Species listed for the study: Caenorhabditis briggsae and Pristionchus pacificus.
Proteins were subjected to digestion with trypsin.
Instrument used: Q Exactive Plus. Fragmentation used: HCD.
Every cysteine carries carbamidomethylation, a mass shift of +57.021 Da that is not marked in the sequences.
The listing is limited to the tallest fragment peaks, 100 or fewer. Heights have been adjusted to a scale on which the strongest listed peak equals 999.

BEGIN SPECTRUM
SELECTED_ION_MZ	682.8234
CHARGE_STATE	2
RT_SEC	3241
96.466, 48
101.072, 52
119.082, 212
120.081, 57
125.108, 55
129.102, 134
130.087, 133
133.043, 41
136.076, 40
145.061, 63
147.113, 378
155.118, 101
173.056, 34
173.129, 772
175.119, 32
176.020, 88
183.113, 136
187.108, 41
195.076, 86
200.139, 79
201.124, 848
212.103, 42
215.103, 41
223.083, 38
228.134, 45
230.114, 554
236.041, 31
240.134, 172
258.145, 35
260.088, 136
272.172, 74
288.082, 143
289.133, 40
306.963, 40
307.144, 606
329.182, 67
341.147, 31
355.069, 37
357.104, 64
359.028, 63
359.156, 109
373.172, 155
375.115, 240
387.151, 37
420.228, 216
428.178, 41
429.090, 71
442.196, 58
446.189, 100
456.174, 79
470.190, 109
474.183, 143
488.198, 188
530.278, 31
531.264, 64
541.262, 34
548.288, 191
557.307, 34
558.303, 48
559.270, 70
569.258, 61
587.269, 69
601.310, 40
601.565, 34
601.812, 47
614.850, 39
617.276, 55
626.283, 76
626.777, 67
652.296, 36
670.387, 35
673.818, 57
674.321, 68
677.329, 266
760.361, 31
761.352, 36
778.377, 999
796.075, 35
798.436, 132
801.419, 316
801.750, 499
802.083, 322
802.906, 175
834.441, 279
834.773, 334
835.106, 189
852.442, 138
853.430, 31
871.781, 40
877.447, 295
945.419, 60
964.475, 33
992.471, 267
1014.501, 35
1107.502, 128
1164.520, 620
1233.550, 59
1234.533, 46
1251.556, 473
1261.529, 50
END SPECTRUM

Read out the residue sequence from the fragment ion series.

The 2+ precursor at m/z 682.8234 corresponds to a neutral mass of 1363.632 Da.

The y ions, taken from the C-terminus, build up from water plus a proton (19.018):
y1 147.113: +128.095 = K
y2 307.144: +160.031 = C(+57.02)
y3 420.228: +113.084 = L/I
y4 548.288: +128.060 = Q
y5 677.329: +129.041 = E
y6 778.377: +101.048 = T
y7 877.447: +99.070 = V
y8 992.471: +115.024 = D
y9 1107.502: +115.031 = D
y10 1164.520: +57.018 = G
y11 1251.556: +87.036 = S
Beyond the last y ion, up to the whole peptide (MH+): 113.08 = L/I

b ladder as read from the N-terminus, with a proton (1.007) as the base:
b2 201.124: +200.117 = maybe L/I + S, or T + V; order not shown
b3 258.145: +57.021 = G
b4 373.172: +115.027 = D
b5 488.198: +115.026 = D
b6 587.269: +99.071 = V
b(n) 945.419: +358.150 = a gap that this step does not resolve
What is left from the last b ion to MH+ less water: 401.21 = a gap that this step does not resolve

Match = LSGDDVTEQICK, mass (calc.) = 1363.629 Da. The steps do not tell L from I, so the letters chosen there are not shown by the ladders.

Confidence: very strong, 99%
Fragment matches: 147.113 is y1; 307.144 is y2; 420.228 is y3; 548.288 is y4; 677.329 is y5; 778.377 is y6; 877.447 is y7; 992.471 is y8; 1107.502 is y9; 1164.520 is y10; 1251.556 is y11; 626.283 is y11++; 201.124 is b2; 258.145 is b3; 373.172 is b4; 488.198 is b5; 587.269 is b6; 945.419 is b9; 129.102 is y1-H2O; 130.087 is y1-NH3; 289.133 is y2-H2O; 530.278 is y4-H2O; 531.264 is y4-NH3; 760.361 is y6-H2O; 761.352 is y6-NH3; 1233.550 is y11-H2O; 1234.533 is y11-NH3; 617.276 is y11-H2O++; 183.113 is b2-H2O; 240.134 is b3-H2O; 470.190 is b5-H2O; 569.258 is b6-H2O; 173.129 is a2; 559.270 is a6; 673.818 is p-H2O++; 145.061 is int SG; 173.056 is int GD; 187.108 is int DV-CO; 215.103 is int DV; 260.088 is int SGD; 288.082 is int GDD; 341.147 is int TEQ-H2O; 359.156 is int TEQ; 375.115 is int SGDD; 387.151 is int GDDV; 101.072 is imm Q; 133.043 is imm C(cam); 674.321 is p-H2O++ M+1